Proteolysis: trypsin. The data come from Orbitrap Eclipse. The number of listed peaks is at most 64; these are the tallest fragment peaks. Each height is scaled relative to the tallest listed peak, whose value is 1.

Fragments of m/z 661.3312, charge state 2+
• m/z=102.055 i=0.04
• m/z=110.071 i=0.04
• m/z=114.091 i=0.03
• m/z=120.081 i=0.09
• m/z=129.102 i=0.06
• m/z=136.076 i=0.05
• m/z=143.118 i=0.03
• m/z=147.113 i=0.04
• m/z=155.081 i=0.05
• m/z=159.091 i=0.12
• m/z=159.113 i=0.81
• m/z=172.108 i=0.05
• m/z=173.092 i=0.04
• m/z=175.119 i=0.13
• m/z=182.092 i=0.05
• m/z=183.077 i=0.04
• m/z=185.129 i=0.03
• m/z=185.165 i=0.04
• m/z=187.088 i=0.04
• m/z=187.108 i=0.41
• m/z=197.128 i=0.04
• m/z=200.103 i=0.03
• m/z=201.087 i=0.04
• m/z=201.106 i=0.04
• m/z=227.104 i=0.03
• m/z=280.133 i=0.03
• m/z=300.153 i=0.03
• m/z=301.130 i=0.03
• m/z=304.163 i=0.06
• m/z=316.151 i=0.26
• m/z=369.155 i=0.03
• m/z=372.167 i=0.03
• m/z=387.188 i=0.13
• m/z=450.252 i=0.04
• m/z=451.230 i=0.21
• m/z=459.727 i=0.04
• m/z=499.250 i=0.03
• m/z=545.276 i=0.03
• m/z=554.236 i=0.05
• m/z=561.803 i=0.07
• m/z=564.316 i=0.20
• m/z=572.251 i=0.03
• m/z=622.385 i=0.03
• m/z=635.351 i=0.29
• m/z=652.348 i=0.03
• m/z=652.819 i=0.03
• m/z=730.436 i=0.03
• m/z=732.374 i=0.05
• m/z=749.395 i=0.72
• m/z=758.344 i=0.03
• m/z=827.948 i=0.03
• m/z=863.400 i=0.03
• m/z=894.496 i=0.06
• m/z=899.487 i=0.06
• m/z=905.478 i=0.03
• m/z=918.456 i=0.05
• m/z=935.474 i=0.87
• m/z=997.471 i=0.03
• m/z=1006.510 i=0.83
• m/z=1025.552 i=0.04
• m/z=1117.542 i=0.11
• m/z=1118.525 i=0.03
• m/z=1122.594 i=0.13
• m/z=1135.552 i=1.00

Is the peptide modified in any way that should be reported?
No, nothing to report.

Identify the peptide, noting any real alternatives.
SVEAWNALFER
Probability correct: 0.99

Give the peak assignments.
102.055,immonium E
120.081,immonium F
159.091,immonium W
159.113,a(2)
173.092,int. EA-CO
175.119,y(1)
183.077,int. EA-H2O
185.129,int. AL
187.108,b(2)
201.087,int. EA
301.130,int. WN
304.163,y(2)
316.151,b(3)
372.167,int. AWN
387.188,b(4)
451.230,y(3)
459.727,y(7)-NH3^2+
564.316,y(4)
635.351,y(5)
652.819,precursor-NH3^2+
732.374,y(6)-NH3
749.395,y(6)
758.344,b(7)
935.474,y(7)
1006.510,y(8)
1117.542,y(9)-H2O
1118.525,y(9)-NH3
1135.552,y(9)

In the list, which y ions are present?
y1, y2, y3, y4, y5, y6, y7, y8 and y9.